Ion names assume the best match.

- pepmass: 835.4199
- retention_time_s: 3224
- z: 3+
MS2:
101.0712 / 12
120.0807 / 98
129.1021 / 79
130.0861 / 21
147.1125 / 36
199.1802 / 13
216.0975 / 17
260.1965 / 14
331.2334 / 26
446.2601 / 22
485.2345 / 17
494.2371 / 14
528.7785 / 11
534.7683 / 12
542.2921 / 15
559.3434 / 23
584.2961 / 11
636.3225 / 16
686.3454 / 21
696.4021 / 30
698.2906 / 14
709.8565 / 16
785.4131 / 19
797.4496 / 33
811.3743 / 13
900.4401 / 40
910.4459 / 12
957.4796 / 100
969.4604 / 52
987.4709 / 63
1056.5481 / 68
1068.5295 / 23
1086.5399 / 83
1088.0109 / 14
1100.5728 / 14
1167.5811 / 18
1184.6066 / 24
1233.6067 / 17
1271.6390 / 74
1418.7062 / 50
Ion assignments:
ion	m/z
y_1 +K	147.1125
y_2 +L	260.1965
y_3 +A	331.2334
y_4 +D	446.2601
y_5 +L	559.3434
y_6 +H	696.4021
y_7 +T	797.4496
y_8 +C[+57.0215]	957.4796
y_9 +V	1056.5481
y_9++	528.7785
y_10 +Q	1184.6066
y_11 +S	1271.6390
y_11++	636.3225
y_12 +F	1418.7062
y_12++	709.8565
b_5	542.2921
b_7 +GS	686.3454
b_8 +V	785.4131
b_9 +D	900.4401
b_10 +S	987.4709
b_10++	494.2371
b_11 +V	1086.5399
b_12 +F	1233.6067
y_1-H2O	129.1021
y_1-NH3	130.0861
y_10-NH3	1167.5811
y_10-NH3++	584.2961
b_10-H2O	969.4604
b_10-H2O++	485.2345
b_11-H2O	1068.5295
b_11-H2O++	534.7683
internal SQ	216.0975
imm(Q)	101.0712
imm(F)	120.0807
Possible sequences:
- KVNAEGSVDSVFSQVC[+57.0215]THLDALK, probability 99%
Mods: carbamidomethylation on C16 | Chemical formula: C107H174N30O37S | Monoisotopic mass: 2503.2377 Da | Precursor error: +0.1 ppm | Bonds covered: 17 of 22 | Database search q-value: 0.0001

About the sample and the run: Taxon: Homo sapiens. Experimental condition: material: right atrium biopsy; clinical group: mitral valve regurgitation; fraction: 4. Enzyme: trypsin. Setup: Q Exactive, HCD.